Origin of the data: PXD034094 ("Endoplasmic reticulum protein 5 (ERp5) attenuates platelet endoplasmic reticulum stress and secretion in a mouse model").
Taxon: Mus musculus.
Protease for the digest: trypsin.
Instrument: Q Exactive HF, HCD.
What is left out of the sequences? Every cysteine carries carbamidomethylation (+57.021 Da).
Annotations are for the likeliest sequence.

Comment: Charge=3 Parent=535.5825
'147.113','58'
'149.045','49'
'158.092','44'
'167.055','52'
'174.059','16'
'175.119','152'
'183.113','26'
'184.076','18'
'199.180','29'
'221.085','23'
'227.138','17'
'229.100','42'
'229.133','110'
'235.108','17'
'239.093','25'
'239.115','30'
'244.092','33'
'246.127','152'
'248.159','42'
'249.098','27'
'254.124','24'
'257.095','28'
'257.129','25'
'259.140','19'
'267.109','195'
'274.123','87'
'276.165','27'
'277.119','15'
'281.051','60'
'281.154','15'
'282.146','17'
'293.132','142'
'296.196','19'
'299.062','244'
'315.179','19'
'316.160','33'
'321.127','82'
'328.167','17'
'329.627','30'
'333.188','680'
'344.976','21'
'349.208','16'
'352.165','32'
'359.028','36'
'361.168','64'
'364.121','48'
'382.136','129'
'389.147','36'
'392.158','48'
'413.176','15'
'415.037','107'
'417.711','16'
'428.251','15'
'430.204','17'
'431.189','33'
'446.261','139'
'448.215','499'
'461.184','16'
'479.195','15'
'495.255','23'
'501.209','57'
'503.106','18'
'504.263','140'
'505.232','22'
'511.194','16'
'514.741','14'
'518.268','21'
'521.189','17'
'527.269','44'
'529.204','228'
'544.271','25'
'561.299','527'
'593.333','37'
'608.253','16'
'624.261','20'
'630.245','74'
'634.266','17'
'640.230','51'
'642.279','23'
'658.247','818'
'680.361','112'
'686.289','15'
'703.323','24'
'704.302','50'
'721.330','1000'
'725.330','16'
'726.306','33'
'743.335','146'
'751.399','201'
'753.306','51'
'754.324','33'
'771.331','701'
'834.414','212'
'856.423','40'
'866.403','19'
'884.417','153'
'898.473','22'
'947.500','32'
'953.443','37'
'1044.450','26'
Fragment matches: y1-NH3 158.092, y1 175.119, a2 239.115, internal-LC-CO 246.127, b2-H2O 249.098, y2-NH3 259.140, b2 267.109, internal-LC 274.123, y2 276.165, internal-FE 277.119, y5²⁺ 281.154, y3-H2O 315.179, y3-NH3 316.160, b5²⁺ 329.627, y3 333.188, y6-H2O²⁺ 352.165, y6²⁺ 361.168, b3-H2O 364.121, b3 382.136, internal-CLD 389.147, y7²⁺ 417.711, y4-H2O 430.204, y4-NH3 431.189, y4 448.215, a4 501.209, internal-DFEL 505.232, b4-H2O 511.194, internal-EDFE 521.189, b4 529.204, y5-NH3 544.271, y5 561.299, b5-H2O 640.230, b5 658.247, y6-H2O 703.323, y6-NH3 704.302, y6 721.330, a6 743.335, b6 771.331, y7 834.414, a7 856.423, b7-H2O 866.403, b7 884.417, y8 947.500, b8 1044.450
Top hit: HEDFELLCLDGTR (0.99)
PTMs: only the fixed ones | Monoisotopic mass: 1603.7301 Da | Precursor mass error: -2.7 ppm | Explained intensity: 72% | Bond coverage: 11 of 12 | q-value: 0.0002 | Measured neutral mass: 1603.726 Da